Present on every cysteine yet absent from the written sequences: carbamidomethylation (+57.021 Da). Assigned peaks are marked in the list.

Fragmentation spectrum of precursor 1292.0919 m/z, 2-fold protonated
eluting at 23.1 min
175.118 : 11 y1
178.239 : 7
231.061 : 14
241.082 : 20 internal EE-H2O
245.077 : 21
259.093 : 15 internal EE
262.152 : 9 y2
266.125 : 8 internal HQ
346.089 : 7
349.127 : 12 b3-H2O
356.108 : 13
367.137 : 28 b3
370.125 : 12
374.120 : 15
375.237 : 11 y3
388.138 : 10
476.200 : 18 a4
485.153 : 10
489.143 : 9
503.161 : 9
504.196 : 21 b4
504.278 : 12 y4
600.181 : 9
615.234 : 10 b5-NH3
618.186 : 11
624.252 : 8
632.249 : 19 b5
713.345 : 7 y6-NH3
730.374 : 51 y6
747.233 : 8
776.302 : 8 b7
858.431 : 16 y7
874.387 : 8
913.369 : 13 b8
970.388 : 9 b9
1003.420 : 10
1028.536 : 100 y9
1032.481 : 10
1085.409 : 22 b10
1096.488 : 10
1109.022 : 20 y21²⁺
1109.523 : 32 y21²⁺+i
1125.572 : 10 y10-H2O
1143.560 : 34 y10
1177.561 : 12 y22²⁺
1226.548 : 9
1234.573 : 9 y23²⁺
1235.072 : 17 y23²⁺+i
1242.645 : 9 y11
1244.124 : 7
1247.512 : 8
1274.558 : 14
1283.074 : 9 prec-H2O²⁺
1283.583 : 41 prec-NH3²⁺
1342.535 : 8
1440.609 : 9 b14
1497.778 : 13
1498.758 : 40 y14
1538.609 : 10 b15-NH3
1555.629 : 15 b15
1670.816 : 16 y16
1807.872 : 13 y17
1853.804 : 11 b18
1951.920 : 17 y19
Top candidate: DNHHQGSHGDGAQVN[Deamidated]GIQPEEISR
Estimated confidence: very strong, 99%
Modifications: deamidation on N15
Molecular formula: C104H159N37O41
Calculated mass: 2582.1494 Da
Bonds covered: 18 of 23
Source protein: General vesicular transport factor p115 (Uso1, Q9Z1Z0)
Protein's organism: Mus musculus
Precursor neutral mass: 2582.169 Da

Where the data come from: organism=Mus musculus. Sample details: strain: C57; material: sensorimotor cortex homogenate; treatment: alpha-synuclein preformed fibrils; time: 3 months post-injection; extract: phosphopeptide enrichment (PolyMAC). Protease: trypsin. The peptide ions were fragmented by HCD; the mass spectrometer was Orbitrap Fusion Lumos.